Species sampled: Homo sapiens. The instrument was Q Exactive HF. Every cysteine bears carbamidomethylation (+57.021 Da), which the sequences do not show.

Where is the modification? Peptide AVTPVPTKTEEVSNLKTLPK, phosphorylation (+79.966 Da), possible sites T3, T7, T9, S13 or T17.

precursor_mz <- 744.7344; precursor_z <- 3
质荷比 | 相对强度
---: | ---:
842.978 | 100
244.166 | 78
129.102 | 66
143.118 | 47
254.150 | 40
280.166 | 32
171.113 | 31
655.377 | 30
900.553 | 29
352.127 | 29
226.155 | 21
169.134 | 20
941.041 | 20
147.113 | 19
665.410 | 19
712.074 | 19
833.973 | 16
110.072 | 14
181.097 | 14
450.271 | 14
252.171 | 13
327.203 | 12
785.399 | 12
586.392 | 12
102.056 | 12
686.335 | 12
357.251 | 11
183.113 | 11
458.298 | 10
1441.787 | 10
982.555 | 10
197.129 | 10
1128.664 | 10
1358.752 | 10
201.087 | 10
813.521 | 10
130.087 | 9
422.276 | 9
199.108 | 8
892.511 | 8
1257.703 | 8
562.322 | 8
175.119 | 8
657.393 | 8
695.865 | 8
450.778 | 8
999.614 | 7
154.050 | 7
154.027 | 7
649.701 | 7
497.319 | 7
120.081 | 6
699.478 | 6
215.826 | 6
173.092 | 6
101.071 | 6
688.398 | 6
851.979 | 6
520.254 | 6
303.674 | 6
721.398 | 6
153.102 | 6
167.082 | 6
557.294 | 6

T3 is the modified position, so the peptide reads AVT(ph)PVPTKTEEVSNLKTLPK. When tested against b3 at 352.127, y15^2 at 842.978 and y17^2 at 941.041, the placement at T3 holds and the placement at T7 does not. The site that agrees with b3 at 352.127, y15^2 at 842.978 and y17^2 at 941.041 is T3 and not T9. The ions b3 at 352.127, y15^2 at 842.978 and y8 at 900.553 fit T3 and not S13.

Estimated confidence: confident
Marked peaks: E immonium at 102.056 | y1-H2O at 129.102 | y1-NH3 at 130.087 | a2 at 143.118 | y1 at 147.113 | b2-H2O at 153.102 | internal PV-CO at 169.134 | b2 at 171.113 | internal PT-H2O at 181.097 | internal PV at 197.129 | internal PT at 199.108 | y2-H2O at 226.155 | y2 at 244.166 | b3-H3PO4 at 254.150 | internal PTK at 327.203 | b3 at 352.127 | y3 at 357.251 | b5-H3PO4 at 450.271 | y8^2 at 450.778 | y4 at 458.298 | internal PTKTE at 557.294 | y5 at 586.392 | internal PTKTEE at 686.335 | y6 at 699.478 | parent-H3PO4^3 at 712.074 | y7 at 813.521 | y15-H2O^2 at 833.973 | y15^2 at 842.978 | y16^2 at 892.511 | y8 at 900.553 | y17^2 at 941.041 | y9 at 999.614 | y10 at 1128.664 | y11 at 1257.703 | y12 at 1358.752